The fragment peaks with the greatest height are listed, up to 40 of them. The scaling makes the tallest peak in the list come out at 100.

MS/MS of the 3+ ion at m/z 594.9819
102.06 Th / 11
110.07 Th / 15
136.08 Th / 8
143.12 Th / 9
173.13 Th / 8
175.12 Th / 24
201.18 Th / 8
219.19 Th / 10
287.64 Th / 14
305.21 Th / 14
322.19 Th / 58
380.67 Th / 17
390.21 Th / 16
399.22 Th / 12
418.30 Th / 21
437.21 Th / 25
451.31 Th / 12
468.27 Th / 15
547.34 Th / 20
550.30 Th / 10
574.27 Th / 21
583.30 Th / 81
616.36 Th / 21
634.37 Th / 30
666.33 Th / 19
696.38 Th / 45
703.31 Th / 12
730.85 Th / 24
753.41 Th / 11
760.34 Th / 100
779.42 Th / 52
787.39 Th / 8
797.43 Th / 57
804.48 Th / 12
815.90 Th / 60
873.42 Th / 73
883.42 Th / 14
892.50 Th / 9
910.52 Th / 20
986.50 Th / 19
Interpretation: [iTRAQ8plex]-YDLTIIGEHDFR
Estimated probability: 99%
Competing matches: nothing close
Modifications: an iTRAQ 8-plex tag on the N-terminus
Calculated monoisotopic mass: 1781.9255 Da
Intensity explained: 67%
Neutral mass: 1781.924 Da
Residues whose order the peaks leave open: none
Peak annotations: 102.06 is immonium E | 110.07 is immonium H | 136.08 is immonium Y | 175.12 is y1+ | 287.64 is y4++ | 322.19 is y2+ | 380.67 is y6++ | 437.21 is y3+ | 468.27 is b1+ | 574.27 is y4+ | 583.30 is b2+ | 696.38 is b3+ | 703.31 is y5+ | 760.34 is y6+ | 779.42 is b4-H2O+ | 797.43 is b4+ | 873.42 is y7+ | 892.50 is b5-H2O+ | 910.52 is b5+ | 986.50 is y8+

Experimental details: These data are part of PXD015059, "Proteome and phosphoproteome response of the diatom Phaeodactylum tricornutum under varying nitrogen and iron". Sample: Phaeodactylum tricornutum. Sample details: material: cells. Enzyme used for proteolysis: trypsin. Which instrument? LTQ Orbitrap Velos.